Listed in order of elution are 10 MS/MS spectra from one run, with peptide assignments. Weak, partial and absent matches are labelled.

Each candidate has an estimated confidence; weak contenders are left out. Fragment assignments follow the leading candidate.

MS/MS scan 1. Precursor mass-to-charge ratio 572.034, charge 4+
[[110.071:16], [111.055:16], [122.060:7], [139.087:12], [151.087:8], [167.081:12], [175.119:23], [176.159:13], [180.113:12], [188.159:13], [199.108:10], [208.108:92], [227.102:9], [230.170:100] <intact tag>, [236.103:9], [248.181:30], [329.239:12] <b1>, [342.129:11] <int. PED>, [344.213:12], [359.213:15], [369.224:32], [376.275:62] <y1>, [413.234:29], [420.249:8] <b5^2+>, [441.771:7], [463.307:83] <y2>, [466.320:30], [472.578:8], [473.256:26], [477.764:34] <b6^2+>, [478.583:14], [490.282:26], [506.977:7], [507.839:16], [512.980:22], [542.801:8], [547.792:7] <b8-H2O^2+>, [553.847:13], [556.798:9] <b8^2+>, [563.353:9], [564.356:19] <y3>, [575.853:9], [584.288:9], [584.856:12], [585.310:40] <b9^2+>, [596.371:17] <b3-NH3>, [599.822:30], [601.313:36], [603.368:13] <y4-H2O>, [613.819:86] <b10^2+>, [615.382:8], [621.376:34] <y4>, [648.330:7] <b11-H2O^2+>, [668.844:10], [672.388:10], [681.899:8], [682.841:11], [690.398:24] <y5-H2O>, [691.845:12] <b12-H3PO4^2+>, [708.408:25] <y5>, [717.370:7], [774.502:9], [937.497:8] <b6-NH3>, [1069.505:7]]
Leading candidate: [+229.1629]-VQRPEDASGGSS[+79.9663]PSGTSK[+229.1629]
Estimated probability: 55%
Could also be: [+229.1629]-VQRPEDASGGS[+79.9663]SPSGTSK[+229.1629] - 45%
Same sequence; the site is what is uncertain.
Source protein: Ena/VASP-like protein (EVL, Q9UI08)
Measured neutral mass: 2284.107 Da

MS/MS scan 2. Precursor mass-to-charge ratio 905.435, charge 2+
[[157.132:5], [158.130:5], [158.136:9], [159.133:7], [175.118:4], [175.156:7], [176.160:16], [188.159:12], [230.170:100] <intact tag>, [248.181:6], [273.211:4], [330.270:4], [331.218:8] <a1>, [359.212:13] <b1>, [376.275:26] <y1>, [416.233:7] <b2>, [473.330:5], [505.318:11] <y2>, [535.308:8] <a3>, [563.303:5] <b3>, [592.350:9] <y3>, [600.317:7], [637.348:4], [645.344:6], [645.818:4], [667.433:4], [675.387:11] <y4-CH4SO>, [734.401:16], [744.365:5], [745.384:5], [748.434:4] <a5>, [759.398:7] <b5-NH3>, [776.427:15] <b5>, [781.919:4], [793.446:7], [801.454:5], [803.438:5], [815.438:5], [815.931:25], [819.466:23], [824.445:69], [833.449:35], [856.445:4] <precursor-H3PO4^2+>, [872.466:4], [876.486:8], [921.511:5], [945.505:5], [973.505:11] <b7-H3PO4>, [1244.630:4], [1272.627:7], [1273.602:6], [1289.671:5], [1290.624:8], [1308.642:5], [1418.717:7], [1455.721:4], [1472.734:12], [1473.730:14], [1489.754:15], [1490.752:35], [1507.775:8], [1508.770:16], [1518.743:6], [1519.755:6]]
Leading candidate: [+229.1629]-EGFGRQS[+79.9663]M[+15.9949]SEK[+229.1629]
Estimated probability: 98%
Could also be: none found
Bonds covered: 7 of 10
Source protein: Partitioning defective 3 homolog (PARD3, Q8TEW0)
Measured neutral mass: 1808.855 Da

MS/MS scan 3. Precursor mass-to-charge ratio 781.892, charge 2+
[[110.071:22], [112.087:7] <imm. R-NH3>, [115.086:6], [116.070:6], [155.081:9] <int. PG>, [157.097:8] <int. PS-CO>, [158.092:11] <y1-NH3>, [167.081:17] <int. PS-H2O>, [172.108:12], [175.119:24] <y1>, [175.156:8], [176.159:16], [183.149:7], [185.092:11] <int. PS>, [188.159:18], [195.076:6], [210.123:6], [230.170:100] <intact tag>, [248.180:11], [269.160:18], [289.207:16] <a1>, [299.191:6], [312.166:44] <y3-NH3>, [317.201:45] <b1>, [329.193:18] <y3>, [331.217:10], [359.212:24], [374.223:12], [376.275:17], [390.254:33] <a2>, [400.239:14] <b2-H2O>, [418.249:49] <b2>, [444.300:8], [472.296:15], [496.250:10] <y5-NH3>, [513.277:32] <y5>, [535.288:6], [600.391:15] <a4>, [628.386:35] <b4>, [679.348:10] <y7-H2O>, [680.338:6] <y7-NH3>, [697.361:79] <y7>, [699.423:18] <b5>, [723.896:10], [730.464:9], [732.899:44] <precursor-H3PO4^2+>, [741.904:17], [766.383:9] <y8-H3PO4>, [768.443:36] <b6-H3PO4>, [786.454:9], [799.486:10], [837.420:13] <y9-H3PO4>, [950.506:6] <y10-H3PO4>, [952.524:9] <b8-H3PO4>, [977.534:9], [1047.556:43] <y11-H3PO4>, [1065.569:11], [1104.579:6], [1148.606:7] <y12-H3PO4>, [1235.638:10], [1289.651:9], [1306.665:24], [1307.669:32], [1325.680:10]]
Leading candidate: [+229.1629]-STPLAS[+79.9663]PSPSPGR
Estimated probability: 95%
Could also be: none found
Bonds covered: 8 of 12
Source protein: Protein ELYS (AHCTF1, Q8WYP5)
Measured neutral mass: 1561.769 Da

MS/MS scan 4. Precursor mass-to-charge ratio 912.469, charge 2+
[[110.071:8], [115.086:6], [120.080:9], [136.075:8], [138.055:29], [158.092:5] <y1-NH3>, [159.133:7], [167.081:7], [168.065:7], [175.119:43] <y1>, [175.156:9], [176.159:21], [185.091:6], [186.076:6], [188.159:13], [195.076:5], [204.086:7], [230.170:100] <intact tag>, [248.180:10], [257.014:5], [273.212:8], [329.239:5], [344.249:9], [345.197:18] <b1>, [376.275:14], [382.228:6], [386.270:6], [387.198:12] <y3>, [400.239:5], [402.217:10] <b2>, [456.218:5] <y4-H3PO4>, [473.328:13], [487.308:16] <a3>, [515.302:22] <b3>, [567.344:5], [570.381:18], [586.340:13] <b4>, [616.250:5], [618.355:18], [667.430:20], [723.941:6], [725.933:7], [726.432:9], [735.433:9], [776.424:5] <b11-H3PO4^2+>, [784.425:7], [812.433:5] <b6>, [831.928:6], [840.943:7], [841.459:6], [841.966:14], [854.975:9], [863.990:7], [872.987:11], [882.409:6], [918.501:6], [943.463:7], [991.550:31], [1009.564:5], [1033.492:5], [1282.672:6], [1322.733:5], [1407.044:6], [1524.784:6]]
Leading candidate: [+229.1629]-DGLAPEK[+229.1629]TS[+79.9663]PDR
Estimated probability: 95%
Could also be: none found
Bonds covered: 7 of 11
Source protein: Arginine/serine-rich coiled-coil protein 2 (RSRC2, Q7L4I2)
Measured neutral mass: 1822.923 Da

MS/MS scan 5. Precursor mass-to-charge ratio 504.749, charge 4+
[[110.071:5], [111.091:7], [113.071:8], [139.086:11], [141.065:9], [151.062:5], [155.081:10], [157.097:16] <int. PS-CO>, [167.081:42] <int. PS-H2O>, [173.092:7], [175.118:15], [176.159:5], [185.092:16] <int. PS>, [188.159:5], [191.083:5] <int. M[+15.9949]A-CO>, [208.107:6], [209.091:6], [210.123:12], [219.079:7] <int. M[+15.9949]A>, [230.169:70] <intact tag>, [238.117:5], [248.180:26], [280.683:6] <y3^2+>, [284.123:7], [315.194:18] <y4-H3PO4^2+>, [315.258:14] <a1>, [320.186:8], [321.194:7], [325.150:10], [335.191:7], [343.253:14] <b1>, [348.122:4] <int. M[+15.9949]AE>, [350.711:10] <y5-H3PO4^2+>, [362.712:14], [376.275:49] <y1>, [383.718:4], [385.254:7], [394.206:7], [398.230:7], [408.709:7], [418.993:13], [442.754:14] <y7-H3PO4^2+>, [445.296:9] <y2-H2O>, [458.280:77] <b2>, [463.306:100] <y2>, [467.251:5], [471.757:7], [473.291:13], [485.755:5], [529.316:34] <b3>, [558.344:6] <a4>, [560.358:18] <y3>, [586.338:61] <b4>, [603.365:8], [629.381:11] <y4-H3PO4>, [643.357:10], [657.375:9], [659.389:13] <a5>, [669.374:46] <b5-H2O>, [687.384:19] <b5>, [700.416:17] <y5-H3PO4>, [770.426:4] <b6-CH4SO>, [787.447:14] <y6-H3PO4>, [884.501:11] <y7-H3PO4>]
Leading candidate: [+229.1629]-IDAGTM[+15.9949]AEPSAS[+79.9663]PSK[+229.1629]
Estimated probability: 99%
Could also be: none found
Bonds covered: 8 of 14
Source protein: Uncharacterized protein C9orf40 (C9orf40, Q8IXQ3)
Measured neutral mass: 2014.967 Da

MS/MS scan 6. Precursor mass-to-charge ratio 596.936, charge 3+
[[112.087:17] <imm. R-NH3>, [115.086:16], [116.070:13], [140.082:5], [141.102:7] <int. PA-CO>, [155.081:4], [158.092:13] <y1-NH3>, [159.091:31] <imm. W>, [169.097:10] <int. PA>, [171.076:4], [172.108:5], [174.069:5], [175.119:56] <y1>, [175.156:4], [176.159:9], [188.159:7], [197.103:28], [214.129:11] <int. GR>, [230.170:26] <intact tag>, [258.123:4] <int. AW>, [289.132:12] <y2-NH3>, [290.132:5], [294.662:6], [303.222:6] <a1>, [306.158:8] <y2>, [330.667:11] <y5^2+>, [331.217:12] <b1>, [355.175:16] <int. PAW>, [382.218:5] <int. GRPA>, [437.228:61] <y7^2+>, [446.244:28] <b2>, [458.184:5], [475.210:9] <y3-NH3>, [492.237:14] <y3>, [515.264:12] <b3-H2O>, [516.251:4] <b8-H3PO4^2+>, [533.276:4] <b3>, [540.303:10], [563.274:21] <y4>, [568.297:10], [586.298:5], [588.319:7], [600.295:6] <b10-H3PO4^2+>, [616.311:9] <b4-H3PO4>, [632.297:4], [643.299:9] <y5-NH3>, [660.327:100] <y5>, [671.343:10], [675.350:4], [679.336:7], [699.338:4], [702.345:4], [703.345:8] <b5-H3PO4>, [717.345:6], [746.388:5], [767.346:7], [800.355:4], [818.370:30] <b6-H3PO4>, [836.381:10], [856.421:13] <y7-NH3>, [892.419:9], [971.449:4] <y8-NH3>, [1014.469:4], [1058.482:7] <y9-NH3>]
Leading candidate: [+229.1629]-TDST[+79.9663]SDGRPAWMR
Estimated probability: 55%
Could also be: [+229.1629]-TDS[+79.9663]TSDGRPAWMR - 25%; [+229.1629]-TDSTS[+79.9663]DGRPAWMR - 20%
Same sequence; the site is what is uncertain.
Source protein: Cytoplasmic dynein 1 heavy chain 1 (DYNC1H1, Q14204)
Measured neutral mass: 1787.786 Da

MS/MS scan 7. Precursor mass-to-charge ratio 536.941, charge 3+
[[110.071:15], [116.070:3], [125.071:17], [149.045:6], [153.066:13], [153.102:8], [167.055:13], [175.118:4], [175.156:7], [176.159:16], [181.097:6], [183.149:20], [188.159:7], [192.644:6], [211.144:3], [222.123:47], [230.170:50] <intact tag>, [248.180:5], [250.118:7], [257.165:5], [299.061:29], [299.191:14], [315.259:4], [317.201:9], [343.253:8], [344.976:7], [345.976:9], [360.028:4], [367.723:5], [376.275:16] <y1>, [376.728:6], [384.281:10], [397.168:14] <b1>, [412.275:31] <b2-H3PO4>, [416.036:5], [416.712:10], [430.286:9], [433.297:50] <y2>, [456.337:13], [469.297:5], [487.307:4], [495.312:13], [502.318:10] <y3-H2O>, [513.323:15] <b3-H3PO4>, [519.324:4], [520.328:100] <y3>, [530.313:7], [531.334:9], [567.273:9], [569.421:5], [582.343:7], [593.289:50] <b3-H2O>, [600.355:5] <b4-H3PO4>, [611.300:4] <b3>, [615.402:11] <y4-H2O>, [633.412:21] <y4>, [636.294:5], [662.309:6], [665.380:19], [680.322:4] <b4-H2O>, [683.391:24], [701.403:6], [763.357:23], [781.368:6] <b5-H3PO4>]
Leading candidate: [+229.1629]-S[+79.9663]ITST[+79.9663]PLSGK[+229.1629]
Estimated probability: 80%
Could also be: [+229.1629]-SIT[+79.9663]ST[+79.9663]PLSGK[+229.1629] - 10%
Same sequence; the site is what is uncertain.
Source protein: Ankycorbin (RAI14, Q9P0K7)
Measured neutral mass: 1607.801 Da

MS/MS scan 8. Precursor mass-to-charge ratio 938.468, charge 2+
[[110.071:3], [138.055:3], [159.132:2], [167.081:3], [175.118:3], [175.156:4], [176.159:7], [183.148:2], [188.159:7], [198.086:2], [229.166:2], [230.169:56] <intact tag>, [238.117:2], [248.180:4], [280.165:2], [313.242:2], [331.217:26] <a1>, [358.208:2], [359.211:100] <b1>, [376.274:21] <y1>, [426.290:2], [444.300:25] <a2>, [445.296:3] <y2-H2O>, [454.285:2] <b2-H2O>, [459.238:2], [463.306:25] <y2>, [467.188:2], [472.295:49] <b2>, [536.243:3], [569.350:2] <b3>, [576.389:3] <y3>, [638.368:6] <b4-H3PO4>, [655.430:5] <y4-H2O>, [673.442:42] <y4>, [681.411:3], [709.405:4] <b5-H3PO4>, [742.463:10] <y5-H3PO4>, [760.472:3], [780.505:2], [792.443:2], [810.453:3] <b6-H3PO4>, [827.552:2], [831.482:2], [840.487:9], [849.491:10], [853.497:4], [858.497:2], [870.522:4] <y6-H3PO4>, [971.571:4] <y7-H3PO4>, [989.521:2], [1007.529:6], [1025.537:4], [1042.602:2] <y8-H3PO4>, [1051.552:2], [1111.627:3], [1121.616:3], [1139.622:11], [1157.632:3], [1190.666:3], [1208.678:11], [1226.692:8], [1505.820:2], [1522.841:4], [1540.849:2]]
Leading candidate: [+229.1629]-EIPS[+79.9663]ATQS[+79.9663]PISK[+229.1629]
Estimated probability: 98%
Could also be: none found
Bonds covered: 7 of 11
Source protein: Myb-binding protein 1A (MYBBP1A, Q9BQG0)
Measured neutral mass: 1874.921 Da

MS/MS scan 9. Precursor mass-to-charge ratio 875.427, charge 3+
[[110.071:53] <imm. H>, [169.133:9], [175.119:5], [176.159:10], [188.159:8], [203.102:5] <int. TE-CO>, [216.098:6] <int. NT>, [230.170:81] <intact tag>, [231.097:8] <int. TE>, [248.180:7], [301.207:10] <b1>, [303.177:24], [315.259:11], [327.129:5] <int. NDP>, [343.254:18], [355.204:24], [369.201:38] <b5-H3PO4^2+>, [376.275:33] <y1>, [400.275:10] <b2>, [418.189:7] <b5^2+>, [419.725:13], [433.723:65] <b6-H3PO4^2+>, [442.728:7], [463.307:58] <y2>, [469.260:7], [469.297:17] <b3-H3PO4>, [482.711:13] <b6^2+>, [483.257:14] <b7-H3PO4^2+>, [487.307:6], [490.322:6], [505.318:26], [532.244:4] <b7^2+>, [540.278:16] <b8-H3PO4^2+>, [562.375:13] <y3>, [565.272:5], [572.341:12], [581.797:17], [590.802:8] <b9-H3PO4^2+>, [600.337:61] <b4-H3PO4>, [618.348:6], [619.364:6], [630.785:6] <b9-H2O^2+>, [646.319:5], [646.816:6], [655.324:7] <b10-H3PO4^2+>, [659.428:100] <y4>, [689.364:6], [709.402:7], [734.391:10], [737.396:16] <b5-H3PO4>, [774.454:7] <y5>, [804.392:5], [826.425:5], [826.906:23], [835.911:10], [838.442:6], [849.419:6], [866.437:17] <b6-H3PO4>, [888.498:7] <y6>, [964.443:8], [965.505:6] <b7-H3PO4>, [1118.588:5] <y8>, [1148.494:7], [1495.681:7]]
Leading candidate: [+229.1629]-AVS[+79.9663]MHEVNTEVTENDPVSK[+229.1629]
Estimated probability: 99%
Could also be: none found
Bonds covered: 12 of 18
Source protein: Sodium/calcium exchanger 1 (SLC8A1, P32418)
Measured neutral mass: 2623.259 Da

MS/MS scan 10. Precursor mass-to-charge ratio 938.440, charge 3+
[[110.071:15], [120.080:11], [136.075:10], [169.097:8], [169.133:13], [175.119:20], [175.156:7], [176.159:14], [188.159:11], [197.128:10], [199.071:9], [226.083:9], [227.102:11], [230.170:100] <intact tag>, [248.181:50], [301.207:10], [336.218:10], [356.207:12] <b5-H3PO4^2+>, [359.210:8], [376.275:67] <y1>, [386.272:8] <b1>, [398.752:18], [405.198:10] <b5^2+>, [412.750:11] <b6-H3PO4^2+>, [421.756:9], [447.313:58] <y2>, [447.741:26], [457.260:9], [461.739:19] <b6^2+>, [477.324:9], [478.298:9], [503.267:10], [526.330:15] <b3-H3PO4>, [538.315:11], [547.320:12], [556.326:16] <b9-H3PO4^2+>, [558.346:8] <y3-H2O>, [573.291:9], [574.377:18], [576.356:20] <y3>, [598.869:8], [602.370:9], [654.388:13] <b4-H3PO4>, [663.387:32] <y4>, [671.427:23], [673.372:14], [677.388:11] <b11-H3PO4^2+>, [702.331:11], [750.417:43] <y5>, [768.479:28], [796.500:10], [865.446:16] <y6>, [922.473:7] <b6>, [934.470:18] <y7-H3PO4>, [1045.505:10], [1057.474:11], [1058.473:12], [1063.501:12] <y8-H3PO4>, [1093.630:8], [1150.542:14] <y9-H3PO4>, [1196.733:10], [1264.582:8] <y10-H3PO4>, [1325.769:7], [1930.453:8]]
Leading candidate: [+229.1629]-RAS[+79.9663]QGLLSSIENSES[+79.9663]DSSEAK[+229.1629]
Estimated probability: 95%
Could also be: none found
Bonds covered: 9 of 20
Source protein: Telomere-associated protein RIF1 (RIF1, Q5UIP0)
Measured neutral mass: 2812.298 Da

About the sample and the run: Taxonomy: Homo sapiens. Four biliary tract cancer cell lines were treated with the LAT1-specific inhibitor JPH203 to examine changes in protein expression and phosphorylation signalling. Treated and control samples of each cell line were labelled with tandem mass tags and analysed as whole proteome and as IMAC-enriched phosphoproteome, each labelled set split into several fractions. Experimental condition: strain: KKU-100; material: biliary tract cancer cells; extract: IMAC phosphopeptide enrichment. The peptides come from proteins digested with trypsin. The measurements were made on Q Exactive.